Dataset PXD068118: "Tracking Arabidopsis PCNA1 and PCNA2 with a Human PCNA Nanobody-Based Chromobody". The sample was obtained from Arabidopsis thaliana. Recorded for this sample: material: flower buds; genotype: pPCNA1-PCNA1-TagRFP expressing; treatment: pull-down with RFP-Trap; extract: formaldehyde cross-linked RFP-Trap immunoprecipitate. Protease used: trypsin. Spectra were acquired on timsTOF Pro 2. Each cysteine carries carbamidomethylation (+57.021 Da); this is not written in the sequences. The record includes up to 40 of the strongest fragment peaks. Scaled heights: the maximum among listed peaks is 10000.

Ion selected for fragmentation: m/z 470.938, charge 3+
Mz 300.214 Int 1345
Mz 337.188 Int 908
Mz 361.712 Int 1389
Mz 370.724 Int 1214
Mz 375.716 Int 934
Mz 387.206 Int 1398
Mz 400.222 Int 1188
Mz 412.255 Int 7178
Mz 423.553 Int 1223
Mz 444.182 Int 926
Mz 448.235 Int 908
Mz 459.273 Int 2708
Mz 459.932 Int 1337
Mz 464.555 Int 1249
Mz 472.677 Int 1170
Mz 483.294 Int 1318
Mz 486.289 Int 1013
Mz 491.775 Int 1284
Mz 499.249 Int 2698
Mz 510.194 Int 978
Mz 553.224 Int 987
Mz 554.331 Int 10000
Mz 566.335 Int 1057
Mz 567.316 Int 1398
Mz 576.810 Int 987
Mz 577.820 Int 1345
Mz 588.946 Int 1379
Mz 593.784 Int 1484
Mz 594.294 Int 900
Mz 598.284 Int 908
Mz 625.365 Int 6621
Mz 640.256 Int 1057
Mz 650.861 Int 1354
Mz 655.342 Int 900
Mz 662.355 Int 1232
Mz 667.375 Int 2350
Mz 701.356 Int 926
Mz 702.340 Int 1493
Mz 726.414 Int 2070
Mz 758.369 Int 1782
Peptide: IKSPSATTAAAPPAK (confidence 90%)
Order taken from the database: I1-T7, P12-K15
Peak assignments:
mz,ion
412.255,y_4
483.294,y_5
554.331,y_6
625.365,y_7
726.414,y_8
566.335,b_6-H2O
567.316,b_6-NH3
667.375,b_7-H2O
337.188,AAPP internal
400.222,KSPS internal